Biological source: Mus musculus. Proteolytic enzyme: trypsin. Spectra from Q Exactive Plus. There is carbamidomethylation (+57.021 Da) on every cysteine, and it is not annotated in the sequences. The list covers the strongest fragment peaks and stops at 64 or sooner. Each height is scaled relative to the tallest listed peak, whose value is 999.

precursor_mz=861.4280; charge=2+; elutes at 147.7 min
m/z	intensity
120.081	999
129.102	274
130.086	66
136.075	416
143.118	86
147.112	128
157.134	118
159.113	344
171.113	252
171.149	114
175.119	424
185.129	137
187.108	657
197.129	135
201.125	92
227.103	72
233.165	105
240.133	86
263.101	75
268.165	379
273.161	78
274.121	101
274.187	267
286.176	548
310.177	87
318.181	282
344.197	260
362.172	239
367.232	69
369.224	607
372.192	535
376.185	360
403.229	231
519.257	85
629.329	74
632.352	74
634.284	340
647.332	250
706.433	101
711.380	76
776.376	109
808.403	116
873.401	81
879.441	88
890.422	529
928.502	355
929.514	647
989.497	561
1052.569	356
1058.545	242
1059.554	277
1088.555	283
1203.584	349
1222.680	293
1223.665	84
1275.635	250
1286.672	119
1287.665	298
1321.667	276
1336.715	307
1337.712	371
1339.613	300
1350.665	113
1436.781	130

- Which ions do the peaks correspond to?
  120.081 imm F, 129.102 y1-H2O, 130.086 y1-NH3, 147.112 y1, 344.197 a3, 362.172 FDV internal, 372.192 b3, 376.185 IFD internal, 519.257 b4, 629.329 y6-H2O, 634.284 b5, 647.332 y6, 776.376 y7, 873.401 y8-NH3, 890.422 y8, 989.497 y9, 1088.555 y10, 1203.584 y11, 1350.665 y12

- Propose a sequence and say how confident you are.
  [-17.0265]-QFIFDVVNEGGEKEK
Estimated probability: 90%
Close rivals: none

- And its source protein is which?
  Ryanodine receptor 2 (Ryr2, E9Q401), residues 4170 to 4184.

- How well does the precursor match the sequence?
  The deviation from the calculated m/z of 861.4227 is +6.2 ppm.

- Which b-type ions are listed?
  b3, b4 and b5.

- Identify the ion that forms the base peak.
  The annotation at m/z 120.081 is imm F, which stands for the immonium ion of phenylalanine.